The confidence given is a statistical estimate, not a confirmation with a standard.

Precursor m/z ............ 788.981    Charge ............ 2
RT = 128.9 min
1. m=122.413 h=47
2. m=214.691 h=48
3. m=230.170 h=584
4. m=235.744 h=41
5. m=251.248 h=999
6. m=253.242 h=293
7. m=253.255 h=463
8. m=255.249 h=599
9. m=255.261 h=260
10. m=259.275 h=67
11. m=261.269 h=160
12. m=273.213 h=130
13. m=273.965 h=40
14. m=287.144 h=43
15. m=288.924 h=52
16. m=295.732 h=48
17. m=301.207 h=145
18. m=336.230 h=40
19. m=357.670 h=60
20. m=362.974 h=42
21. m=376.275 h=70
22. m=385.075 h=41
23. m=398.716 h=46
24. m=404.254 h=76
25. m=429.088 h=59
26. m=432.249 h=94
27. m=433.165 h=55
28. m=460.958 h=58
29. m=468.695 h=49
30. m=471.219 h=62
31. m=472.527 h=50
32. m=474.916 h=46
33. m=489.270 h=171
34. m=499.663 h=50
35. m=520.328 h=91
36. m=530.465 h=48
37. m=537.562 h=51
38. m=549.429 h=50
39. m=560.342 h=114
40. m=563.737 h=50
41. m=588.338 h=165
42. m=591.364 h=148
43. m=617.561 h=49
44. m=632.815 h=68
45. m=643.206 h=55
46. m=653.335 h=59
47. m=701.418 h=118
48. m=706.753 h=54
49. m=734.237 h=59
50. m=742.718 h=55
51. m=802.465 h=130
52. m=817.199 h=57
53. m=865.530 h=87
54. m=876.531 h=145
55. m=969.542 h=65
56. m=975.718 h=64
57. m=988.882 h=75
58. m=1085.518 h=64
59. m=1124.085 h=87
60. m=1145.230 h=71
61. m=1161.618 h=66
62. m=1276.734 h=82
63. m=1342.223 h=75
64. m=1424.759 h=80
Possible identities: {"[TMT6plex]-AMGVLTLAAGSK[TMT6plex]": "99%"}
Modifications: a TMT 6/10/11-plex tag on the N-terminus and a TMT 6/10/11-plex tag on K12
Elemental formula: C64[13C]8H127N15[15N]2O19S
Share of listed intensity explained: 30%
Bonds covered: 9 of 11
Stretches of unproven order: L7-A8, G10-S11
Fragment annotation: 230.170 is cleaved tag; 489.270 is b3; 588.338 is b4; 591.364 is y4; 301.207 is b1; 876.531 is y7; 802.465 is b6; 273.213 is a1; 701.418 is b5; 560.342 is a4; 432.249 is b2; 520.328 is y3; 1276.734 is y11; 404.254 is a2; 376.275 is y1

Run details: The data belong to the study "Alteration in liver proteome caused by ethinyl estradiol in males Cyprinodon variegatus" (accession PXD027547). The sample material stems from Cyprinodon variegatus. Sample conditions: run type: fraction series; material: liver; sex: male; TMT mix: 5 ethinyl estradiol 100 ng/L pools and 5 solvent control (DMSO) pools; time: 7 days exposure. Peptides were produced with trypsin as the protease. Spectra from LTQ Orbitrap Elite.